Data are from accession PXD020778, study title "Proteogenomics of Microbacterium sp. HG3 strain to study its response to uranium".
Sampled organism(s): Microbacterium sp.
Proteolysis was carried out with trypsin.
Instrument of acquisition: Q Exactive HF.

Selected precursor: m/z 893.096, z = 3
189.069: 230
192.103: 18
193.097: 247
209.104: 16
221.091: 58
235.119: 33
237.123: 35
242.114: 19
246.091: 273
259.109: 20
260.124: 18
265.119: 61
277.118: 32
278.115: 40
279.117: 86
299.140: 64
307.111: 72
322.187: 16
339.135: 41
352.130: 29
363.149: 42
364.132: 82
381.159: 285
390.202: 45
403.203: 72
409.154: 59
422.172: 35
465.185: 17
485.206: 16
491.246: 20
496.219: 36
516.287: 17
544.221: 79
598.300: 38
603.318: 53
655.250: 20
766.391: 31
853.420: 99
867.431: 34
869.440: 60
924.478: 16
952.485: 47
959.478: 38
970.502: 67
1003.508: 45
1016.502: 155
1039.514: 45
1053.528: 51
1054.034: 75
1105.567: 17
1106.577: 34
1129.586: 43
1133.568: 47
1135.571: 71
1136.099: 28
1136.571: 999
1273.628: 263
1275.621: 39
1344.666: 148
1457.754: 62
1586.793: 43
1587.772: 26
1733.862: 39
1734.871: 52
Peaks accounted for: y5 403.203 | y6 +L 516.287 | y7 +S 603.318 | y8 +Y 766.391 | y9 +S 853.420 | y10 +V 952.485 | y11 +S 1039.514 | y12 +P 1136.571 | y13 +H 1273.628 | y14 +A 1344.666 | y15 +L 1457.754 | y16 +E 1586.793 | y17 +F 1733.862 | y17^2 867.431 | y21^2 1053.528 | b2 +GM 189.069 | b3 +G 246.091 | b4 +Y 409.154 | b6-H2O 655.250 | a4 381.159 | int(GY-CO) 193.097 | int(AH) 209.104 | int(GY) 221.091 | int(HP) 235.119 | int(YT-CO) 237.123 | int(TGT-H2O) 242.114 | int(FE-H2O) 259.109 | int(TGT) 260.124 | int(YT) 265.119 | int(FE) 277.118 | int(LAH) 322.187 | int(MGY) 352.130 | int(IFE) 390.202 | int(GYYT) 485.206 | y21^2 iso1 1054.034 | y17 iso1 1734.871
Candidates:
1) GMGYYTGTIFELAHPSVSYSLGGGGR: 99%
PTMs: none
Elemental formula: C120H177N31O37S
Monoisotopic mass: 2676.2642 Da
Share of listed intensity explained: 73%
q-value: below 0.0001
Neutral mass: 2676.266 Da